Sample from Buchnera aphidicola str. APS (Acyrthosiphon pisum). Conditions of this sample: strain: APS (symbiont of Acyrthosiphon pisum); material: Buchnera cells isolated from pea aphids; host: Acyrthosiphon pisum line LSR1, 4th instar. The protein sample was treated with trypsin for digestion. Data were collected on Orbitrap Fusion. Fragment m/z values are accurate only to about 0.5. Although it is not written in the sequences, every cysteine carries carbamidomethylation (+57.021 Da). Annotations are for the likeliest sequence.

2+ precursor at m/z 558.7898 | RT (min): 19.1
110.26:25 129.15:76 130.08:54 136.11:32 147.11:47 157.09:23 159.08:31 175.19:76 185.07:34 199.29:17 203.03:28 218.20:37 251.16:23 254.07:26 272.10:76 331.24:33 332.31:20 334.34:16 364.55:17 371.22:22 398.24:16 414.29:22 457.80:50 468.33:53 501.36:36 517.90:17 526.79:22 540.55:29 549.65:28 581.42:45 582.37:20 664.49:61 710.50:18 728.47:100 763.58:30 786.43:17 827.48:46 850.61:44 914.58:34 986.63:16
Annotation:
* 147.11 = y1 +K
* 218.20 = y2 +A
* 331.24 = y3 +L
* 468.33 = y4 +H
* 581.42 = y5 +L
* 728.47 = y6 +M(+15.99)
* 827.48 = y7 +V
* 414.29 = y7(2+)
* 914.58 = y8 +S
* 457.80 = y8(2+)
* 501.36 = y9(2+) +S
* 203.03 = b2 +DS
* 786.43 = b7
* 129.15 = y1-H2O
* 185.07 = b2-H2O
* 272.10 = b3-H2O
* 371.22 = b4-H2O
* 175.19 = a2
* 549.65 = p-H2O(2+)
* 110.26 = imm H
* 582.37 = y5 M+1
Peptide: DSSVM(+15.99)LHLAK, 0.99
Elemental formula: C47H81N13O16S; Theoretical neutral mass: 1115.5645 Da; Intensity explained: 64%; Backbone bonds with an ion: 9 of 9; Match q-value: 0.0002; Observed mass: 1115.565 Da; Stretches of unproven order: none